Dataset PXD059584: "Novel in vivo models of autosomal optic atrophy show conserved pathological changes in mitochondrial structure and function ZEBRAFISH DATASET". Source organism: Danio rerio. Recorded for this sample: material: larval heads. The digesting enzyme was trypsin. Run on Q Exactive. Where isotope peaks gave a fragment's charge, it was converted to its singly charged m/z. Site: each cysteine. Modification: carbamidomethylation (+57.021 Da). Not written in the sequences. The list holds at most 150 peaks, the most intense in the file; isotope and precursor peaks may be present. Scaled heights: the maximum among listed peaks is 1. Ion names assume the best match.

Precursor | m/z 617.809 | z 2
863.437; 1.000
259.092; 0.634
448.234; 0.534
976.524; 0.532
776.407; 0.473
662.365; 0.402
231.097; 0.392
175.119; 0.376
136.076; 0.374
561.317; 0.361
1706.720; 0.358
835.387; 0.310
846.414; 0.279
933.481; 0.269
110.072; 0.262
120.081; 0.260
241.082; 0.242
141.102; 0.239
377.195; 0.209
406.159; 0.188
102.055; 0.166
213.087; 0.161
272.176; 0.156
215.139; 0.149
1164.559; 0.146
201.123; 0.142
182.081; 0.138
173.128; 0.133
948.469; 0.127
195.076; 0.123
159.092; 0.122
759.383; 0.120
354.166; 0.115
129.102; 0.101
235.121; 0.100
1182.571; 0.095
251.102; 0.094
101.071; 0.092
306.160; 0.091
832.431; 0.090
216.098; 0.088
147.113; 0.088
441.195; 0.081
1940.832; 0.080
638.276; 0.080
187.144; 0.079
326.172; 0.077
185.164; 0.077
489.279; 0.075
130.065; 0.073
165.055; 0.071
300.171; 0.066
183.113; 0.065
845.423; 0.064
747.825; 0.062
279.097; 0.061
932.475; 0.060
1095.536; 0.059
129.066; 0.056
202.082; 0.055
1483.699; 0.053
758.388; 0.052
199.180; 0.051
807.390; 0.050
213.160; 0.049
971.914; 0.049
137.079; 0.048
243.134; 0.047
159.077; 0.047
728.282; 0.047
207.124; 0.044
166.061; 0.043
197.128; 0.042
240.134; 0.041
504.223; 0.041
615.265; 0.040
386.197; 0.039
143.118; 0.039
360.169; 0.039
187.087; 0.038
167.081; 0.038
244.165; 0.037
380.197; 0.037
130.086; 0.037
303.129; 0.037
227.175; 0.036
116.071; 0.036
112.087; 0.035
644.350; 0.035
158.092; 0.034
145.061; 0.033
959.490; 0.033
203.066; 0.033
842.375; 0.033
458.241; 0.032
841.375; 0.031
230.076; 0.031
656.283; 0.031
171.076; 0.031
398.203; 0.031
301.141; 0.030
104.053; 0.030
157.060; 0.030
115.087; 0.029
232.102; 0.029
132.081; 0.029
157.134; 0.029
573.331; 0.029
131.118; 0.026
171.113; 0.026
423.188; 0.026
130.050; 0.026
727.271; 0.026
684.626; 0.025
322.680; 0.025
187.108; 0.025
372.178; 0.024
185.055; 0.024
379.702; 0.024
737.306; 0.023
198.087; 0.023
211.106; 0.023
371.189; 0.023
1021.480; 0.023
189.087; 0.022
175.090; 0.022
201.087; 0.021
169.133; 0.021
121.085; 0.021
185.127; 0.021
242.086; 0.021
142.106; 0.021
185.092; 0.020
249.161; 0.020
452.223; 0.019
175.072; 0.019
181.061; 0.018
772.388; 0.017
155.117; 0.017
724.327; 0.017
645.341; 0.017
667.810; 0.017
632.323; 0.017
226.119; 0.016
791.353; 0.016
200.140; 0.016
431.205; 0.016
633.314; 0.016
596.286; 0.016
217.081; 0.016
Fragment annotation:
  863.437 y8
  259.092 b2
  448.234 y4
  976.524 y9
  776.407 y7
  662.365 y6
  231.097 a2
  175.119 y1
  561.317 y5
  846.414 y8-NH3
  241.082 b2-H2O
  377.195 y3
  102.055 a1
  215.139 int(TL)
  201.123 int(LS)
  173.128 int(LS-CO)
  759.383 y7-NH3
  354.166 b3-H2O
  306.160 y2
  216.098 int(NT)
  441.195 b4-H2O
  187.144 int(TL-CO)
  183.113 int(LS-H2O)
  845.423 y8-H2O
  202.082 int(SN)
  243.134 int(EL)
  197.128 int(TL-H2O)
  360.169 y3-NH3
  380.197 y7-NH3²⁺
  303.129 int(SNT)
  112.087 immonium R-NH3
  644.350 y6-H2O
  158.092 y1-NH3
  959.490 y9-NH3
  656.283 b6-H2O
  104.053 immonium M
  232.102 a2 isotope
  157.134 int(LA-CO)
  322.680 y6-H2O²⁺
  372.178 b3
  379.702 y7-H2O²⁺
  198.087 int(NT-H2O)
  185.127 int(LA)
  242.086 b2-H2O isotope
  645.341 y6-NH3
  431.205 y4-NH3
First choice: EELSNTLAAMR - confident
Chemical formula: C50H87N15O19S
Calculated monoisotopic mass: 1233.6023 Da
Cleavages seen: 9 of 10
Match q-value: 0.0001
Measured neutral mass: 1233.603 Da
Order taken from the database: none